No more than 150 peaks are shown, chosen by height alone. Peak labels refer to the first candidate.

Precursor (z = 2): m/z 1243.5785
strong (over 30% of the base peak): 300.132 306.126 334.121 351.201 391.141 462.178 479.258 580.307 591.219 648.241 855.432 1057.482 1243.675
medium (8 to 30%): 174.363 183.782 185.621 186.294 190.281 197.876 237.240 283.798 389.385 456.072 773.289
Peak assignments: 351.201 y3, 479.258 y5, 580.307 y6, 855.432 y8, 1057.482 y10, 334.121 b2, 391.141 b3, 462.178 b4, 591.219 b5, 648.241 b6, 306.126 a2
Likeliest peptide: (+26)-FC(cam)GAEGLENVVNLSDFQTGAFGK
Probability: 0.40
Could also be: another sequence or form (confidence 0.60)
Precursor neutral mass: 2485.142 Da

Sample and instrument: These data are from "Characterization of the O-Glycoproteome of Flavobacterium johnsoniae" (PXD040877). The sample derives from Flavobacterium johnsoniae UW101. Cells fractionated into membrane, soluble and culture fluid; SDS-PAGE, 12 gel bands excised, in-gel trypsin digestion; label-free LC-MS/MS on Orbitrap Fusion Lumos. Sample details: strain: UW101; material: soluble fraction; extract: SDS-PAGE gel bands, trypsin digest. enzyme=trypsin. These spectra were measured on Orbitrap Fusion Lumos.